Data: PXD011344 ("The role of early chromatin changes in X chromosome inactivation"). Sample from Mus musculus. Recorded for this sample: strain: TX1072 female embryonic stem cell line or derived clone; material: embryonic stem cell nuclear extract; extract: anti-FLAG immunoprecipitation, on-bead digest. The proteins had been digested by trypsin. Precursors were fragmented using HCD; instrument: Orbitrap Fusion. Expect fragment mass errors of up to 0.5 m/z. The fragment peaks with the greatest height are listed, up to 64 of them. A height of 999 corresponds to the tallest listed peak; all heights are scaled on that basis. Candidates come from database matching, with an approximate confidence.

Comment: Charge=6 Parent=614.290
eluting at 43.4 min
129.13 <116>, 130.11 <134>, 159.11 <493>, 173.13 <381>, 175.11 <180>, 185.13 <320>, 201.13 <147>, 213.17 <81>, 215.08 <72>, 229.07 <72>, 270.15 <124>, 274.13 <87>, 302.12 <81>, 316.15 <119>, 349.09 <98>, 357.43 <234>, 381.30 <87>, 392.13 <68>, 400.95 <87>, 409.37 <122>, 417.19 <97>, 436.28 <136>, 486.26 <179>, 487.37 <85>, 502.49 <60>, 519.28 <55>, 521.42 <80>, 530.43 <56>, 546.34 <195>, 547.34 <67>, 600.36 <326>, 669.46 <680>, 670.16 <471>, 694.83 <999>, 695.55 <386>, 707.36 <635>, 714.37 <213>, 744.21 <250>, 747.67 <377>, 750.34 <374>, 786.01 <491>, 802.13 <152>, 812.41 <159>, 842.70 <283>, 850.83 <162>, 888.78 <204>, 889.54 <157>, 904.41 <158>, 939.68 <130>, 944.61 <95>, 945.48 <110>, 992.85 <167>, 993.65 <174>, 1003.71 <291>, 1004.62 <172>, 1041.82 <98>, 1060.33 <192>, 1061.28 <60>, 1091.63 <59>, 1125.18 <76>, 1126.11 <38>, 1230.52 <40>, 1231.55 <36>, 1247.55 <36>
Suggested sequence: RLSENNCSLDDWEIGAGHLSSSAFNSEKNESKR
Probability correct: 99%
PTMs: none
Molecular formula: C152H238N48O57S
Intensity explained: 47%
Bonds covered: 18 of 32
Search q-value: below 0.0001
Stretches of unproven order: R1-L2, S3-E4, G15-A16, G17-H18, S20-F24, N25-E27, K28-N29, E30-K32
Marked peaks: 175.11 y1 +R | 519.28 y4 +ESK | 381.30 y6(2+) +KN | 1091.63 y9 +NSE | 546.34 y9(2+) | 786.01 y14(2+) | 842.70 y15(2+) +L | 939.68 y17(2+) +GH | 1003.71 y19(2+) +GA | 669.46 y19(3+) | 1060.33 y20(2+) +I | 707.36 y20(3+) | 750.34 y21(3+) +E | 812.41 y22(3+) +W | 888.78 y24(3+) +DD | 270.15 b2 +RL | 486.26 b4 +SE | 600.36 b5 +N | 714.37 b6 +N | 409.37 b7(2+) +C | 904.41 b8 +S | 1247.55 b11 +LDD | 1230.52 b11-NH3 | 129.13 a1 | 159.11 imm(W) | 1231.55 b11-NH3 iso1